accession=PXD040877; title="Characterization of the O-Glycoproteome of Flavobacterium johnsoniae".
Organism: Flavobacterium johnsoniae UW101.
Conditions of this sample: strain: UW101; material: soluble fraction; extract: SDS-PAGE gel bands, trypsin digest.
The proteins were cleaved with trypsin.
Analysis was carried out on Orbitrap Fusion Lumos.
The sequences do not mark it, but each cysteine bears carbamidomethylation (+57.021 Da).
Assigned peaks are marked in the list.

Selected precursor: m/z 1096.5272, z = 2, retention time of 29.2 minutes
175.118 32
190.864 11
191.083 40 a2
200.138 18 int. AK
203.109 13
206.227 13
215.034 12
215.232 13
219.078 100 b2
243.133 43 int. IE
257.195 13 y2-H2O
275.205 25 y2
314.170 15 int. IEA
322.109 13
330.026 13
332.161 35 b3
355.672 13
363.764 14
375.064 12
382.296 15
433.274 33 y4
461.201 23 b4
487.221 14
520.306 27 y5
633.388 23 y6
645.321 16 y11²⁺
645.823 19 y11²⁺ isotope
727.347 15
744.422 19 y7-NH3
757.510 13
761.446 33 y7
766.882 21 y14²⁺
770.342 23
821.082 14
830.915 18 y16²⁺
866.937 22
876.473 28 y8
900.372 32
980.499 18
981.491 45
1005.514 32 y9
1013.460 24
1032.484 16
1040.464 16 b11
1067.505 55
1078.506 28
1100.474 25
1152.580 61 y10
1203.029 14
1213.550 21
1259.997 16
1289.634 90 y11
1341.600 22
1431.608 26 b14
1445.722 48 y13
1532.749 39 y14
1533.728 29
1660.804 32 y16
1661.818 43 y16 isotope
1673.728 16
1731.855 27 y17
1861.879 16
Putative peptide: SMIEAGASGVHFEDQLSSAKK [99%]
Calculated monoisotopic mass: 2191.0579 Da | Cleavages seen: 15 of 20 | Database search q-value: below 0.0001 | Order not shown by the fragments: S1-M2, G6-A7, G9-V10, S18-A19